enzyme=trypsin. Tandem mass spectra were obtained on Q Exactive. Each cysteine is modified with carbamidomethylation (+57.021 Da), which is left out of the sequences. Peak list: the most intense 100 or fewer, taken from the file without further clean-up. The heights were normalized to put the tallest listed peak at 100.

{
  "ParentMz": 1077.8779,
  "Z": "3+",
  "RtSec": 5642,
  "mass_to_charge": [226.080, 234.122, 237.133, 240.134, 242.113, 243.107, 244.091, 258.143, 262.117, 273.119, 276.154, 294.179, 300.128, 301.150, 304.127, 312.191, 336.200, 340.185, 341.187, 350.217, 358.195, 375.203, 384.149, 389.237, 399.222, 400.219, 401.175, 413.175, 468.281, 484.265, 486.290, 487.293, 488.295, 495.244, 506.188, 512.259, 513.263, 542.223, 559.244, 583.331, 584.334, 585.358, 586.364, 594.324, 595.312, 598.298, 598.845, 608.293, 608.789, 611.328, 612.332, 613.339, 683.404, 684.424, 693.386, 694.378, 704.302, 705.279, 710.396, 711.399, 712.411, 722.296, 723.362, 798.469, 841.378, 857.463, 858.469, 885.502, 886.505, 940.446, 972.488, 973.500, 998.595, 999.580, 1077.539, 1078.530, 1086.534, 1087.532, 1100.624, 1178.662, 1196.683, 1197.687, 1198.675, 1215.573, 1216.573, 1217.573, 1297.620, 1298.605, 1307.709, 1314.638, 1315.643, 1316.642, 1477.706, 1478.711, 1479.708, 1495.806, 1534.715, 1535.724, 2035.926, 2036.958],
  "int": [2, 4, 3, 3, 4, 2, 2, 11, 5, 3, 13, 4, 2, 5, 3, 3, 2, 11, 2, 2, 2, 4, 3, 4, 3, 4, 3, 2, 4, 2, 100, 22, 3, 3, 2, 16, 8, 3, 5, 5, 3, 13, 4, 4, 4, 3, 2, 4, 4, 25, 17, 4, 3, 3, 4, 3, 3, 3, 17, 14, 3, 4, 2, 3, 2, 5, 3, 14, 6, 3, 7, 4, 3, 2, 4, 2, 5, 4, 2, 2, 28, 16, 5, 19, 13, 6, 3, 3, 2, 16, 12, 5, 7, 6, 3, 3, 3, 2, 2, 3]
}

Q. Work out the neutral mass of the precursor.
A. Taking the proton mass 1.00728 off the m/z and then multiplying by 3 gives 3230.612 Da.

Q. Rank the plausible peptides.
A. NFIHVVFDNEVYGTTGNQPTISNVVPLEK, secure

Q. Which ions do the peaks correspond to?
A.
| m/z | ion |
|---|---|
| 276.154 | y2 |
| 389.237 | y3 |
| 486.290 | y4 |
| 585.358 | y5 |
| 684.424 | y6 |
| 798.469 | y7 |
| 885.502 | y8 |
| 1196.683 | y11 |
| 598.845 | y11^2+ |
| 1495.806 | y14 |
| 262.117 | b2 |
| 375.203 | b3 |
| 512.259 | b4 |
| 611.328 | b5 |
| 710.396 | b6 |
| 857.463 | b7 |
| 972.488 | b8 |
| 1086.534 | b9 |
| 1215.573 | b10 |
| 608.293 | b10^2+ |
| 1314.638 | b11 |
| 1477.706 | b12 |
| 1534.715 | b13 |
| 2035.926 | b18 |
| 258.143 | y2-H2O |
| 468.281 | y4-H2O |
| 1307.709 | y12-NH3 |
| 1297.620 | b11-NH3 |
| 234.122 | a2 |
| 484.265 | a4 |
| 583.331 | a5 |
| 226.080 | NE-H2O internal |
| 237.133 | HV internal |
| 243.107 | NQ internal |
| 244.091 | NE internal |
| 273.119 | TGN internal |
| 294.179 | PTI-H2O internal |
| 300.128 | GNQ internal |
| 301.150 | SNV internal |
| 312.191 | PTI internal |
| 336.200 | HVV internal |
| 340.185 | PLE internal |
| 350.217 | IHV internal |
| 399.222 | PTIS internal |
| 400.219 | SNVV internal |
| 401.175 | TGNQ internal |
| 506.188 | FDNE internal |
| 513.263 | PTISN internal |
| 612.332 | PTISNV internal |
| 341.187 | PLE internal 13C |
| 487.293 | y4 13C |
| 488.295 | y4 13C2 |
| 584.334 | a5 13C |
| 586.364 | y5 13C |
| 608.789 | b10^2+ 13C |
| 613.339 | PTISNV internal 13C |
| 711.399 | b6 13C |
| 858.469 | b7 13C |
| 886.505 | y8 13C |
| 973.500 | b8 13C |
| 1087.532 | b9 13C |
| 1197.687 | y11 13C |
| 1216.573 | b10 13C |
| 1217.573 | b10 13C2 |
| 1315.643 | b11 13C |
| 1316.642 | b11 13C2 |
| 1478.711 | b12 13C |
| 1479.708 | b12 13C2 |
| 1535.724 | b13 13C |